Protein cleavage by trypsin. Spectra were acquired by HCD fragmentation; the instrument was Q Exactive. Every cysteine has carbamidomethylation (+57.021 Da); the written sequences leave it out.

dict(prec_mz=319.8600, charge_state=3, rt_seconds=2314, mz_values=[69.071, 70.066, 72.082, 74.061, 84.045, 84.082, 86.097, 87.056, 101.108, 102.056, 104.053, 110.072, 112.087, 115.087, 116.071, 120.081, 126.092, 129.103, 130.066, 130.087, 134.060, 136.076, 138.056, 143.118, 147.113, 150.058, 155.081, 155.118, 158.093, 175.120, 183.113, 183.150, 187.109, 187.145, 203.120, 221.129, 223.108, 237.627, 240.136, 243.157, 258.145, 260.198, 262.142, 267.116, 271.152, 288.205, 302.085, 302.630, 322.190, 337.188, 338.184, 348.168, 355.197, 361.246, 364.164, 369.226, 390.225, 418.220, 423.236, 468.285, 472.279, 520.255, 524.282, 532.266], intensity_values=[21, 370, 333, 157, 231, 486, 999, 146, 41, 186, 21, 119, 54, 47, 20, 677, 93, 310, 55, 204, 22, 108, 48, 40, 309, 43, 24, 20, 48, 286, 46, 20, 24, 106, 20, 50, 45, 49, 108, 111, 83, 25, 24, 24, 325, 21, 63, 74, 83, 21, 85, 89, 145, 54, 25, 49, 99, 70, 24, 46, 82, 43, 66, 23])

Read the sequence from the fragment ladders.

From precursor m/z 319.8600 and charge 3+, the neutral mass comes to 956.558 Da.

Starting from water plus a proton (19.018), the y series reads from the C-terminus:
y1 147.113: +128.095 = K
y2 260.198: +113.085 = L/I
y3 361.246: +101.048 = T
From the last y ion to the whole peptide (MH+): 596.32 = an open gap

The b series goes from the N-terminus, and its starting value is a proton (1.007):
b2 258.145: +257.138 = maybe E + K, or R + T; order not shown
b3 355.197: +97.052 = P
b4 468.285: +113.088 = L/I

Across the two ladders, b 468.285 to the complement of y 361.246: 129.04 = E

Result: [257.138 Da]PLETLK, incomplete where a mass is shown. Each L may be isoleucine.

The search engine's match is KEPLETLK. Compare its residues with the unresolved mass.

KE accounts for the 257.138 gap (calc. 257.138).
Total: 956.554 Da calculated, 956.558 Da from the precursor.

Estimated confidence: 0.99
Annotation: {"y1 +K": 147.113, "y1^2+": 74.061, "y2 +L": 260.198, "y3 +T": 361.246, "b2 +KE": 258.145, "b3 +P": 355.197, "b4 +L": 468.285, "y1-H2O": 129.103, "y1-NH3": 130.087, "y4-H2O": 472.279, "b2-H2O": 240.136, "b3-H2O": 337.188, "a1": 101.108, "imm(P)": 70.066, "imm(E-H2O)": 84.045, "imm(K-NH3)": 84.082, "imm(L/I)": 86.097, "imm(E)": 102.056}
Looks chimeric with: RGGFNTFR (3+), giving y1 175.120, b3 271.152, y2 322.190, b4 418.220, y3 423.236, b5 532.266